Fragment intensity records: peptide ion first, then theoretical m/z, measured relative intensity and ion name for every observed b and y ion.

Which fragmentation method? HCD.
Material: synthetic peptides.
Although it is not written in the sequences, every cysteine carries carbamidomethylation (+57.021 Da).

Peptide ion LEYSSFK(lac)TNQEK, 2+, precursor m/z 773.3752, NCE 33
147.113	29	y1
243.134	100	b2
276.155	11	y2
404.214	6	y3
406.197	8	b3
483.748	7	y7++
518.257	40	y4
527.264	5	y8++
619.305	66	y5
819.421	47	y6
966.489	39	y7
1053.521	51	y8
1140.553	71	y9
1303.616	46	y10

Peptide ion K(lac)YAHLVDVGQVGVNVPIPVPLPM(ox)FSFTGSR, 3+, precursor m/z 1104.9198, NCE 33
175.119	13	y1
319.172	8	y3
364.187	7	b2
420.220	5	y4
435.224	14	b3
450.235	14	b7++
499.769	18	b8++
523.242	100	y9++
528.280	13	b9++
567.289	5	y5
572.283	23	b4
592.309	50	b10++
628.311	28	y11++
641.843	11	b11++
654.321	5	y6
670.354	17	b12++
685.367	37	b5
719.888	5	b13++
726.371	7	y13++
784.435	52	b6
801.389	24	y7
826.444	18	b15++
899.462	58	b7
998.531	59	b8
1045.477	43	y9
1055.552	35	b9
1183.611	70	b10
1255.614	62	y11
1282.679	36	b11
1339.700	25	b12
1354.682	4	y12
1438.769	14	b13
1439.768	9	y27++
1451.735	60	y13
1552.812	21	b14
1651.880	20	b15
1661.872	42	y15

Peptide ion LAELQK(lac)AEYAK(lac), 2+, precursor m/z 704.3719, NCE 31
185.128	19	b2
219.134	4	y1
314.171	100	b3
427.255	31	b4
453.234	3	y3
478.258	10	b8++
491.248	1	y7++
555.314	46	b5
595.309	3	b10++
612.311	1	y9++
653.314	8	y5
755.430	25	b6
826.467	34	b7
853.430	1	y6
955.509	22	b8

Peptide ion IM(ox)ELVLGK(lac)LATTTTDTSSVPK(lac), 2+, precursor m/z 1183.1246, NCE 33
261.127	37	b2
390.169	100	b3
503.253	43	b4
1108.537	75	y10

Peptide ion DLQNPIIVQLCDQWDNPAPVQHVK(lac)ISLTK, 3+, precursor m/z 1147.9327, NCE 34
229.118	54	b2
357.177	48	b3
448.277	36	y4
471.220	54	b4
661.396	35	y11++
997.604	47	y8
1321.784	100	y11
1489.874	61	y13

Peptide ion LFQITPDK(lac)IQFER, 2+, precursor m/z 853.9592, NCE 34
175.119	21	y1
261.160	19	b2
304.162	3	y2
389.218	34	b3
451.230	6	y3
502.302	3	b4
552.788	6	y8++
579.289	8	y4
692.373	6	y5
892.489	30	y6
1007.516	6	y7
1104.568	100	y8
1205.616	58	y9
1318.700	30	y10
1446.759	6	y11

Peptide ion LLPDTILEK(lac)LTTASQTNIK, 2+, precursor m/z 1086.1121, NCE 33
147.113	28	y1
227.175	27	b2
260.197	11	y2
374.240	22	y3
475.287	49	y4
540.303	49	b5
603.346	20	y5
653.387	13	b6
690.378	60	y6
761.415	53	y7
862.463	40	y8
963.511	100	y9
1076.595	79	y10
1276.711	58	y11
1405.753	66	y12
1518.837	69	y13
1945.049	10	y17

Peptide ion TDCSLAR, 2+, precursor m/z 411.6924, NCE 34
175.119	61	y1
217.082	6	b2
359.240	15	y3
446.272	100	y4

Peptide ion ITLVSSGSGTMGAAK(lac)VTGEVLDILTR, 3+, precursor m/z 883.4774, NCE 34
175.119	21	y1
215.139	15	b2
276.167	13	y2
328.223	9	b3
389.251	17	y3
427.292	8	b4
502.335	31	y4
617.362	27	y5
730.446	36	y6
745.409	2	b8
829.514	25	y7
903.478	3	b10
958.557	16	y8
1015.578	62	y9
1034.519	2	b11
1091.540	3	b12
1116.626	100	y10
1162.577	5	b13
1215.694	46	y11
1233.614	8	b14
1415.810	11	y12
1433.730	3	b15
1486.848	6	y13
1557.885	2	y14
1614.906	5	y15